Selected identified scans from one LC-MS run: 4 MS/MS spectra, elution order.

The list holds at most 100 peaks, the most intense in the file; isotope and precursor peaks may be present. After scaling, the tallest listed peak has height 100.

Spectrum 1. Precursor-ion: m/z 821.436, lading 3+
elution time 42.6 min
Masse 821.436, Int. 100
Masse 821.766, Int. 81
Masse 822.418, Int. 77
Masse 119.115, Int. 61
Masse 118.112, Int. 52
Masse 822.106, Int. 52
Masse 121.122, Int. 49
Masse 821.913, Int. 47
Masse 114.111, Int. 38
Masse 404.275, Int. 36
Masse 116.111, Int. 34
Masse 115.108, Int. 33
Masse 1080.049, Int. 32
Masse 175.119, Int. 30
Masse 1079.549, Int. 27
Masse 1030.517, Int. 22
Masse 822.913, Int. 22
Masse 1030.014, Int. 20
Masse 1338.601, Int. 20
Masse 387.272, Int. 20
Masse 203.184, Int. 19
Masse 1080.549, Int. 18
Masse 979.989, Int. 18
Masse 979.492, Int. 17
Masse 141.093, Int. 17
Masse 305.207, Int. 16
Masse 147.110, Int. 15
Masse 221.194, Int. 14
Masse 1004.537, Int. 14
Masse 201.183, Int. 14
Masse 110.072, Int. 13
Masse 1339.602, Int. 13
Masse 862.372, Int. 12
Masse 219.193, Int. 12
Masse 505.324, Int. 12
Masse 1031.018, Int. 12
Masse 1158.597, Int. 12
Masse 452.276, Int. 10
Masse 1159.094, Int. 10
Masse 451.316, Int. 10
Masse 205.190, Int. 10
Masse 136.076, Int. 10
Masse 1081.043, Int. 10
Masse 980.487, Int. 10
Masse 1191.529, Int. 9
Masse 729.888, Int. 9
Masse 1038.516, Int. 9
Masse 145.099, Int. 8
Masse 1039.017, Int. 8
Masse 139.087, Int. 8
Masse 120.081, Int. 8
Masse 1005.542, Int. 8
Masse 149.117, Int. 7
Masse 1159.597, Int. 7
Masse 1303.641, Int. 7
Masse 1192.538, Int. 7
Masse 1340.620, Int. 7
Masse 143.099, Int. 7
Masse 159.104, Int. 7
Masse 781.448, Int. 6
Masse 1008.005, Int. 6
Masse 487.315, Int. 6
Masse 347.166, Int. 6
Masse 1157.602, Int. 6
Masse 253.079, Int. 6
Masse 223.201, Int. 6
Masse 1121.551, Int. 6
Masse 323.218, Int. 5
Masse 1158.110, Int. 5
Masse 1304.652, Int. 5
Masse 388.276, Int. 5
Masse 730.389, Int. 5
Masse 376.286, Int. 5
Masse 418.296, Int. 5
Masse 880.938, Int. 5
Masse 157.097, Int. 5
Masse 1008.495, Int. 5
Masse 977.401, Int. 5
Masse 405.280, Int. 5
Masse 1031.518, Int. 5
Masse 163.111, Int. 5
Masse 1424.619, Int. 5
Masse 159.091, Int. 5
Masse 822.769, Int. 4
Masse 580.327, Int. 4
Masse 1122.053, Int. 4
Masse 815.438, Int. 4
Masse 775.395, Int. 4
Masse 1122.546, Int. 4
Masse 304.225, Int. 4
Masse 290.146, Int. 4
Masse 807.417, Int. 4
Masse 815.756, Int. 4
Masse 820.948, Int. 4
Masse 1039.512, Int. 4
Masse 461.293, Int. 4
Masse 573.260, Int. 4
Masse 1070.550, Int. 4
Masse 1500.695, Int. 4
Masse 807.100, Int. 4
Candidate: (itraq8)-VTPTGWGRPSDSASGISDVLR
Estimated probability: 0.85
Precursor neutral mass: 2461.286 Da
Fragment assignments: y1 175.119 | y3 387.272 | y10 1004.537 | y13 1303.641 | y19^2 979.492 | y20^2 1030.014 | b1 404.275 | b2 505.324 | b8^2 580.327 | b11^2 729.888 | b15^2 880.938 | b18^2 1038.516 | b2-18 487.315 | b19-17^2 1079.549 | a1 376.286 | parent-18^3 815.438 | parent-17^3 815.756 | parent^3 821.436 | imm. W 159.091 | reporter 114.111 | reporter 115.108 | reporter 116.111 | reporter 118.112 | reporter 119.115 | reporter 121.122 | y3 iso1 388.276 | b1 iso1 405.280 | b11^2 iso1 730.389 | parent^3 iso1 821.766 | parent^3 iso2 822.106 | y19^2 iso1 979.989 | y19^2 iso2 980.487 | y10 iso1 1005.542 | y20^2 iso1 1030.517 | y20^2 iso2 1031.018 | y20^2 iso3 1031.518 | b18^2 iso1 1039.017 | b18^2 iso2 1039.512 | b19-17^2 iso1 1080.049 | b19-17^2 iso2 1080.549 | b19-17^2 iso3 1081.043 | y13 iso1 1304.652

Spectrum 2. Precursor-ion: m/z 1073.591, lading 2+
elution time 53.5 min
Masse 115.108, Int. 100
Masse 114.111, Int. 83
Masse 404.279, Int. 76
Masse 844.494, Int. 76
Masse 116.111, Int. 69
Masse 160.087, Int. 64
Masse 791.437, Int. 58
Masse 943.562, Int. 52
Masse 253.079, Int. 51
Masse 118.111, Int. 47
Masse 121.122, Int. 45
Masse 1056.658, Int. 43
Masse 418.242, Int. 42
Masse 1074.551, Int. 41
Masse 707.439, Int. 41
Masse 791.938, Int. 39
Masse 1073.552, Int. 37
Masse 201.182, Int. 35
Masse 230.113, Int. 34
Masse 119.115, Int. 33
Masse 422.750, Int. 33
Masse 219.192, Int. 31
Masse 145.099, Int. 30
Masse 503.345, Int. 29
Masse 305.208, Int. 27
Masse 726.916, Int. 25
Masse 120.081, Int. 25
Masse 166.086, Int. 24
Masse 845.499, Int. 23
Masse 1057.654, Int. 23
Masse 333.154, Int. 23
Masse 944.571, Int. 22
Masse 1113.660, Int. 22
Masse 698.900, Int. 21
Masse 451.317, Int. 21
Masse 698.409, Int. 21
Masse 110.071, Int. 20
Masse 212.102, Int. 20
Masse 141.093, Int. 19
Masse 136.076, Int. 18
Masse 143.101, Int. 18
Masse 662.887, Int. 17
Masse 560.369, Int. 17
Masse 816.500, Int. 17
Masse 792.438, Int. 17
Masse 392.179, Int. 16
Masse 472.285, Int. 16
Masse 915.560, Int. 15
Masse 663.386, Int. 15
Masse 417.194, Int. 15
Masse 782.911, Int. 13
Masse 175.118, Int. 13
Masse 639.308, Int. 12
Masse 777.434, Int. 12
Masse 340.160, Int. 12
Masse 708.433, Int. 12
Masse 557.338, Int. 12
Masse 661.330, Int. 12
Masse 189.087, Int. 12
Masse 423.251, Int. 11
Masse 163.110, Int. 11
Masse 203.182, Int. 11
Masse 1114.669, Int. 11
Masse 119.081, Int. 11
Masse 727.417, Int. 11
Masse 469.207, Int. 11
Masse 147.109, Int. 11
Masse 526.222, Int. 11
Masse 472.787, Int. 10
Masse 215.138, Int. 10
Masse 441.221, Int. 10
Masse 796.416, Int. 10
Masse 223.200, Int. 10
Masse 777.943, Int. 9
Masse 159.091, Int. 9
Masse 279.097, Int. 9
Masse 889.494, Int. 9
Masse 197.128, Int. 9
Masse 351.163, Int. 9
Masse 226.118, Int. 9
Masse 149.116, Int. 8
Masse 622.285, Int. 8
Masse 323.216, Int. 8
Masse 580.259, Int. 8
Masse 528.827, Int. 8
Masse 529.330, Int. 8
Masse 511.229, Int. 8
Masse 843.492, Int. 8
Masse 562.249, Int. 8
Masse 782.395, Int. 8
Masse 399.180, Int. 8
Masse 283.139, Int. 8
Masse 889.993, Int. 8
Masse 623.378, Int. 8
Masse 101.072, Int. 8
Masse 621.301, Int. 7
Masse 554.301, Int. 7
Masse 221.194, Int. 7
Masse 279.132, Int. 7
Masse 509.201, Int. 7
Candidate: (itraq8)-VVGFHVLGPNAGEITQGF
Estimated probability: 0.99
Source protein: thioredoxin-disulfide reductase (NADPH) (C7M84_005499, A0A3R7N326); Precursor neutral mass: 2145.167 Da
Fragment assignments: y1 166.086 | y3 351.163 | b1 404.279 | b2 503.345 | b3 560.369 | b4 707.439 | b5 844.494 | b6 943.562 | b7 1056.658 | b8 1113.660 | b10^2 662.887 | b11^2 698.409 | b12^2 726.916 | b13^2 791.437 | y3-18 333.154 | b13-17^2 782.911 | b15-18^2 889.494 | a5 816.500 | PNA internal 283.139 | GPNA internal 340.160 | VGFH internal 441.221 | PNAGE internal 469.207 | imm. Q 101.072 | imm. H 110.071 | reporter 114.111 | reporter 115.108 | reporter 116.111 | reporter 118.111 | reporter 119.115 | reporter 121.122 | b10^2 iso1 663.386 | b12^2 iso1 727.417 | b13^2 iso1 791.938 | b13^2 iso2 792.438 | b5 iso1 845.499 | b15-18^2 iso1 889.993 | b6 iso1 944.571 | b7 iso1 1057.654 | b8 iso1 1114.669

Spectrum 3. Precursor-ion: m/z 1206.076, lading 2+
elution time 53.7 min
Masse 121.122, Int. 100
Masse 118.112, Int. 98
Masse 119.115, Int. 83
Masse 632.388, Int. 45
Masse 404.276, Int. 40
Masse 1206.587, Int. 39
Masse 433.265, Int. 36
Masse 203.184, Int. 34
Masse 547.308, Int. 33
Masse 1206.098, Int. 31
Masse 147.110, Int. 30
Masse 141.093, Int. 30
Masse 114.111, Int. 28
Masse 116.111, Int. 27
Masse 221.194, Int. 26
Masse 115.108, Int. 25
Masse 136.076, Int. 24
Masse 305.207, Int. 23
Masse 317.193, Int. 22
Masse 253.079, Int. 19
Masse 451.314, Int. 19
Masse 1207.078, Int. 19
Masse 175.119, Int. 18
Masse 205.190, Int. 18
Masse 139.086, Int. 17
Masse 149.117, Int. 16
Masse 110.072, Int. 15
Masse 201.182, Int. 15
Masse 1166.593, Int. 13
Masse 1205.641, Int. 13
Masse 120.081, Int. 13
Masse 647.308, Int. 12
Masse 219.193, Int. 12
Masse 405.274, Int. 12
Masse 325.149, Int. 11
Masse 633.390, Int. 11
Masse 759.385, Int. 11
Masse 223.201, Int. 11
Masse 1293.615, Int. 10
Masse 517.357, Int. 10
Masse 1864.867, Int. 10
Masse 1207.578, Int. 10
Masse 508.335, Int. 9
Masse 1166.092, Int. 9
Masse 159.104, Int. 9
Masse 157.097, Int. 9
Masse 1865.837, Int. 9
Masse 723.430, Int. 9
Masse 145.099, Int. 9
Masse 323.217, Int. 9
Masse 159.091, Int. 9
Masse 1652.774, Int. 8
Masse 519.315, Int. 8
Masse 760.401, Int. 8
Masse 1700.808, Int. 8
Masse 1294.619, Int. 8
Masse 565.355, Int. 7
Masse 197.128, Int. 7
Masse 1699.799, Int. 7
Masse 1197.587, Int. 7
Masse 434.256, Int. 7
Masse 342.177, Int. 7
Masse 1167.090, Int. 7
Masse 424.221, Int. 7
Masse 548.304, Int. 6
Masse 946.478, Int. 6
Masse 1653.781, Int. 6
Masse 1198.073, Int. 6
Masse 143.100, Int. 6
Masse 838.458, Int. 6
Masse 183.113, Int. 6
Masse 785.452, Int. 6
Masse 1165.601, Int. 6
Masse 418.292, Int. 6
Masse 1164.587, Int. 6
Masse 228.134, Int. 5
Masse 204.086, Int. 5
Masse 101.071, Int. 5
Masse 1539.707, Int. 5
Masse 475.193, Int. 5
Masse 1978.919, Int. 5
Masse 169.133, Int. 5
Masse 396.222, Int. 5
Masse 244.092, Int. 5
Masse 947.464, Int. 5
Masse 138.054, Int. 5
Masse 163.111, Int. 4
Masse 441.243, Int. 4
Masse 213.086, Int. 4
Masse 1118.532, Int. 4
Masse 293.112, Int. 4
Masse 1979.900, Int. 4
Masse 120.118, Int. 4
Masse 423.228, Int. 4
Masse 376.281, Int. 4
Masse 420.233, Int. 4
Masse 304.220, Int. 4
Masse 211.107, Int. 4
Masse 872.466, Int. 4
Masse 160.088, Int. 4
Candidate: (itraq8)-QNPDLMDEAFWIGGTDAAR
Estimated probability: 0.99
Source protein: C-type lectin-1 (E9LXE6); Precursor neutral mass: 2410.137 Da
Fragment assignments: y1 175.119 | y3 317.193 | y7 647.308 | y8 760.401 | y9 946.478 | y11 1164.587 | y12 1293.615 | y14 1539.707 | y15 1652.774 | y17 1864.867 | y18 1978.919 | b1 433.265 | b2 547.308 | b4 759.385 | b5 872.466 | b7 1118.532 | a2 519.315 | parent-17^2 1197.587 | IGG internal 228.134 | imm. Q 101.071 | imm. W 159.091 | reporter 114.111 | reporter 115.108 | reporter 116.111 | reporter 118.112 | reporter 119.115 | reporter 120.118 | reporter 121.122 | y12 iso1 1294.619 | y15 iso1 1653.781

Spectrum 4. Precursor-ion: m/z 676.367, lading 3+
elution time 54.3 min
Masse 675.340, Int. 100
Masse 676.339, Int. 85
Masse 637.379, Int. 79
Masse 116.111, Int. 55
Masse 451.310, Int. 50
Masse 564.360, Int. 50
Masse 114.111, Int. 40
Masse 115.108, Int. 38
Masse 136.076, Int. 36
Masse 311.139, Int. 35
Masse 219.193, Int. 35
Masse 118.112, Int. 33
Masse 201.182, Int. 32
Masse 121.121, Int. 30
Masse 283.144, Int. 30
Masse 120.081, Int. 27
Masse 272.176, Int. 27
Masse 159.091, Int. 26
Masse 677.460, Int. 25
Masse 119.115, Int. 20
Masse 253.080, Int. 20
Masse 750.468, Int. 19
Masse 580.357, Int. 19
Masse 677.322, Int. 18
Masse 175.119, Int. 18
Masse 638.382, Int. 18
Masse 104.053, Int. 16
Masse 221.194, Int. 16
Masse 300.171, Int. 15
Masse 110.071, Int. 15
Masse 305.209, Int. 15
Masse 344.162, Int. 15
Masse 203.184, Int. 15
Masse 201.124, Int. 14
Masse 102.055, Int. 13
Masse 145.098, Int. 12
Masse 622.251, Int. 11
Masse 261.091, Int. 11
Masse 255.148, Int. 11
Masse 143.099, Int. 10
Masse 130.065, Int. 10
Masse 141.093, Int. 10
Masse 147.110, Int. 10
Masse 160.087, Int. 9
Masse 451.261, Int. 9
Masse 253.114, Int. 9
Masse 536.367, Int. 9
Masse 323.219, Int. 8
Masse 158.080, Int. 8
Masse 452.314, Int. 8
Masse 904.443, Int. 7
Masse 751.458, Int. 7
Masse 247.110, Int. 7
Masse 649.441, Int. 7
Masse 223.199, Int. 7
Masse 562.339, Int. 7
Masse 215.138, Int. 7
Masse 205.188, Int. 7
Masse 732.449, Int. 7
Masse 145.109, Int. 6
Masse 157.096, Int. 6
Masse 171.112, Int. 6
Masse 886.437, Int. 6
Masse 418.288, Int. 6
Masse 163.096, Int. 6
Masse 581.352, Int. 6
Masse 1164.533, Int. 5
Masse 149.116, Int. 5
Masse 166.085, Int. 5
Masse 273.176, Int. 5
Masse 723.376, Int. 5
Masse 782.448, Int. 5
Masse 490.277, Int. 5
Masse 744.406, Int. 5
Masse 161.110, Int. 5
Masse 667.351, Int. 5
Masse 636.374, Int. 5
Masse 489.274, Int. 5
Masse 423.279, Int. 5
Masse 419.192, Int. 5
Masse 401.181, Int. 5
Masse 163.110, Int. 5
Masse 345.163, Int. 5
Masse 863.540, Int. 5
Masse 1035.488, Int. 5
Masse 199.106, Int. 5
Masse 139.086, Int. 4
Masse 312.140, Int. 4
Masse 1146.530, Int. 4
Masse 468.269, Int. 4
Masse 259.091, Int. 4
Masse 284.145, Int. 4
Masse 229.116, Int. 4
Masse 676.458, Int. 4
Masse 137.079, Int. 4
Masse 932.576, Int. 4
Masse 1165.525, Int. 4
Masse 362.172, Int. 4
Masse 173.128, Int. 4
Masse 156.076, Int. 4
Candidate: WLVGSPTYMEILGEK(itraq8)
Estimated probability: 0.99
Source protein: Leucine rich repeat only protein 3 (A0A2R3SJZ5); Precursor neutral mass: 2026.079 Da
Fragment assignments: y1 451.310 | y2 580.357 | y3 637.379 | y4 750.468 | y5 863.540 | b2 300.171 | b8 904.443 | b9 1035.488 | b10 1164.533 | y2-18 562.339 | y4-18 732.449 | y5-18^2 423.279 | b7-18 723.376 | b8-18 886.437 | b10-18 1146.530 | a2 272.176 | PTYME internal 622.251 | imm. E 102.055 | imm. M 104.053 | imm. Y 136.076 | imm. W 159.091 | tag ion 305.209 | reporter 114.111 | reporter 115.108 | reporter 116.111 | reporter 118.112 | reporter 119.115 | reporter 121.121 | imm. Y iso1 137.079 | a2 iso1 273.176 | y1 iso1 452.314 | y3 iso1 638.382

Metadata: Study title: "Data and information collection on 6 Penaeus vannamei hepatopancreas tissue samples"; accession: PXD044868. The biological material was derived from Penaeus vannamei. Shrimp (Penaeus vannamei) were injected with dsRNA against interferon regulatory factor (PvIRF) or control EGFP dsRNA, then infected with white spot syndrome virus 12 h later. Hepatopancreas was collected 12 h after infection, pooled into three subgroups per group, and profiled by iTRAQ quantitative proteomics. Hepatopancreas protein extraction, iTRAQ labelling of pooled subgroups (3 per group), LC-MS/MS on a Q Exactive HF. Recorded for this sample: material: hepatopancreas; treatment: white spot syndrome virus infection; time: 12 h post infection. Proteolytic enzyme: trypsin. Note that the instrument was Q Exactive HF.